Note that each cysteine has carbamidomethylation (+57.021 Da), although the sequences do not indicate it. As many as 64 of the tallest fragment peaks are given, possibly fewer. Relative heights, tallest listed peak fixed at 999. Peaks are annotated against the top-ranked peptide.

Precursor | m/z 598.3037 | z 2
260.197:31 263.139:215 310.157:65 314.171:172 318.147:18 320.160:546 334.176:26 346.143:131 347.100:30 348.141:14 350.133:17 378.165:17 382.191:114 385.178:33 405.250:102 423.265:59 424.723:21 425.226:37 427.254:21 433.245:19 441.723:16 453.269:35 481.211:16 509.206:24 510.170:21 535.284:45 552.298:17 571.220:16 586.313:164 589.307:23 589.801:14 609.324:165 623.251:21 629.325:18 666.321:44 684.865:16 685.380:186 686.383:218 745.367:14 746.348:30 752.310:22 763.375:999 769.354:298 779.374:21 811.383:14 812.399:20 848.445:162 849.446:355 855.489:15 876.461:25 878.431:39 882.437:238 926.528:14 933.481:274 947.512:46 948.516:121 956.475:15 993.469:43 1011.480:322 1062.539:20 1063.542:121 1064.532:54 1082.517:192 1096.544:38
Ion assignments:
260.197  y2 +LK
552.298  y4 +EY
609.324  y5 +G
769.354  y6 +C
385.178  y6++
882.437  y7 +L
441.723  y7++
1011.480  y8 +E
1082.517  y9 +A
314.171  b3 +LAE
427.254  b4 +L
405.250  y3-H2O
993.469  y8-H2O
347.100  int(CGE)
350.133  int(GEY)
Shortlist:
1) LAELCGEYLK (99%)
PTMs: only the fixed ones; Formula: C53H86N12O17S; Explained intensity: 27%; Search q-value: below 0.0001; Observed mass: 1194.593 Da; Order not fixed by the main ion series: E7-Y8, L9-K10
Further peaks fit a co-eluting peptide: VYGLPMSTATR, charge 2, m/z 598.31; its peaks: b2 263.139, b3 320.160, b4 433.245, y5 535.284, y6 666.321, y7 763.375, y8 876.461, y9 933.481, y10 1096.544

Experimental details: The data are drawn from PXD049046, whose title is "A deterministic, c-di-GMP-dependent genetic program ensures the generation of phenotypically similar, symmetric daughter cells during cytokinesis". Source species: Myxococcus xanthus. The sample: material: cells; treatment: biotin 100 µM and cephalexin 35 µg/ml; time: 4 h; medium: 1% CTT liquid medium; extract: streptavidin enrichment of biotinylated proteins, on-bead tryptic digest. The proteins were cleaved with trypsin. Mass spectrometer Orbitrap Exploris 480, fragmentation HCD.